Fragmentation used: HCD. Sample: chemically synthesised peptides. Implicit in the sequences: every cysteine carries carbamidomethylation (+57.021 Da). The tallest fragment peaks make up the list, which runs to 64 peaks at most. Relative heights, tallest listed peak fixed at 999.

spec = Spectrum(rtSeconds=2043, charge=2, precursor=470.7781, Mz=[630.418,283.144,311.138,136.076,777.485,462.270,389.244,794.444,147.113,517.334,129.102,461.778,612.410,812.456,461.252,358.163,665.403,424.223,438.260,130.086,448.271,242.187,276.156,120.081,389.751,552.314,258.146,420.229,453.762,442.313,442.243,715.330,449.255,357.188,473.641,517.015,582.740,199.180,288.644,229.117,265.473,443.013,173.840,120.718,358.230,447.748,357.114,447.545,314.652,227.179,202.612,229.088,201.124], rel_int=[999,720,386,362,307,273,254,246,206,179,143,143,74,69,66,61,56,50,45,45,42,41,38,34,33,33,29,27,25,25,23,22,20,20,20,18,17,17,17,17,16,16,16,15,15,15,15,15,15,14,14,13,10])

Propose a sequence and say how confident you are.
1. YFLKIEK - near certain

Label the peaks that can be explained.
imm. F	120.08
y1-H2O+	129.10
y1-NH3+	130.09
imm. Y	136.08
y1+	147.11
int LK	242.19
y2-H2O+	258.15
y2+	276.16
a2+	283.14
b2+	311.14
b3+	424.22
precursor-H2O++	461.78
precursor-NH3++	462.27
y4+	517.33
b4+	552.31
y5-H2O+	612.41
y5+	630.42
b5+	665.40
y6+	777.49
b6+	794.44

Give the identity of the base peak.
m/z 630.418 is identified as y5+, representing the last 5 residues (LKIEK), charge 1+.

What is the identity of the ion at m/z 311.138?
Identity of m/z 311.138: b2+ - the first 2 residues (YF), charge 1+.

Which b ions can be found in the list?
b2, b3, b4, b5 and b6.